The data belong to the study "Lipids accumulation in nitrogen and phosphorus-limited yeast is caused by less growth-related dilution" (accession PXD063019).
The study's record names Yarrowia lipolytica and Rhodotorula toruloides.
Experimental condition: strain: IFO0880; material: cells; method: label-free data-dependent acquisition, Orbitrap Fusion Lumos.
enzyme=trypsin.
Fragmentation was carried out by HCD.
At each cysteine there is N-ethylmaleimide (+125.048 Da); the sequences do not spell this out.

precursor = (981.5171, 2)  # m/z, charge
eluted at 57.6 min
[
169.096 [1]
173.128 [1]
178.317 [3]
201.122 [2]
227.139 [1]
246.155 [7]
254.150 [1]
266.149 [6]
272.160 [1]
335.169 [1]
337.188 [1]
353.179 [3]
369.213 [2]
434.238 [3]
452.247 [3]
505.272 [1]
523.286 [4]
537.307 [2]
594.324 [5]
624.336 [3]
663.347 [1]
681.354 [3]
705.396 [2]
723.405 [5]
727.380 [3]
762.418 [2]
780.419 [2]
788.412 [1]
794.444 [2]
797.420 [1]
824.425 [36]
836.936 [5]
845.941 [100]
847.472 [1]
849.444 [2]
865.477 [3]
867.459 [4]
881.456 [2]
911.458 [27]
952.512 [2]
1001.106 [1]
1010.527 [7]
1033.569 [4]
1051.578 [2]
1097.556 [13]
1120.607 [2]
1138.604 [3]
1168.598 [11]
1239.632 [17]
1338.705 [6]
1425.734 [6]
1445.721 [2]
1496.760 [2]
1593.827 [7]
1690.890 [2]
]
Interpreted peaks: 624.336 y6; 723.405 y7; 794.444 y8; 1010.527 y10; 952.512 b8; 1168.598 b10; 1239.632 b11; 1338.705 b12; 1496.760 b14; 1593.827 b15; 797.420 b15^2+; 1690.890 b16; 845.941 b16^2+; 705.396 y7-18; 788.412 b15-18^2+; 836.936 b16-18^2+
Best candidate: [-17.0265]-QLEDIITRSEAVASPPPR
ID confidence: 90%
PTMs: cyclisation to pyroglutamate on the N-terminus | Elemental formula: C85H140N24O29 | Theoretical neutral mass: 1961.0218 Da | Cleavages seen: 7 of 17 | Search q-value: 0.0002 | From protein: Nuclear export factor (FGENESH: predicted gene_11.218, A0A0K3CRS4) | Residues: 1274-1291 | Order taken from the database: Q1-R8, S9-E10, A13-S14, P17-R18